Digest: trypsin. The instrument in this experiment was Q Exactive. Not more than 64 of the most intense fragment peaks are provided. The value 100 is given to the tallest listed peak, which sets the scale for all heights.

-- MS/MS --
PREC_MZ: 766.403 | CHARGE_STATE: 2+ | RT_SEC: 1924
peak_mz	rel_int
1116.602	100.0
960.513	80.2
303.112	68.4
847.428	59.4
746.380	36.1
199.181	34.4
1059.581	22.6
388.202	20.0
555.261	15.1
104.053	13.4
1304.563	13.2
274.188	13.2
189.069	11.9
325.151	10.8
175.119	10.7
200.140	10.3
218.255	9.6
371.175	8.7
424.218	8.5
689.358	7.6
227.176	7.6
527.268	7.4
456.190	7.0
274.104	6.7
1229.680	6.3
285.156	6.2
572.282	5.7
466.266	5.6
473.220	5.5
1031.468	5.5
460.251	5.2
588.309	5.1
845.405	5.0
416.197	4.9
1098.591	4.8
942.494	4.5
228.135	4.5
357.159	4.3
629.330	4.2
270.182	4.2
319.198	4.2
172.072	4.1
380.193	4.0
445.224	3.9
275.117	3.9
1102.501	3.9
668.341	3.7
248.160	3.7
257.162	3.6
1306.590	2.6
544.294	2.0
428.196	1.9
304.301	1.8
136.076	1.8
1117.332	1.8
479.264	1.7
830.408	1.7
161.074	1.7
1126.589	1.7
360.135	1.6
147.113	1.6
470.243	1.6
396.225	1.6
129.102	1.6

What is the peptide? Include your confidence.
MGNIGVLTGSQGEIR 99%

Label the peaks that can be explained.
104.053 = imm. M, 161.074 = a2, 172.072 = internal GN, 175.119 = y1, 189.069 = b2, 200.140 = internal NI-CO, 228.135 = internal NI, 270.182 = internal IGV, 275.117 = a3, 285.156 = internal GNI, 303.112 = b3, 388.202 = a4, 416.197 = b4, 424.218 = y8++, 445.224 = a5, 456.190 = b5-NH3, 473.220 = b5, 544.294 = a6, 555.261 = b6-NH3, 572.282 = b6, 668.341 = b7-NH3, 689.358 = y6, 746.380 = y7, 830.408 = y8-NH3, 847.428 = y8, 942.494 = y9-H2O, 960.513 = y9, 1059.581 = y10, 1098.591 = y11-H2O, 1116.602 = y11, 1229.680 = y12

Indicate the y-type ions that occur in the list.
y1, y6, y7, y8, y9, y10, y11 and y12.

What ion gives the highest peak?
The ion observed at m/z 1116.602 is y11. It represents the last 11 residues (GVLTGSQGEIR), charge 1+.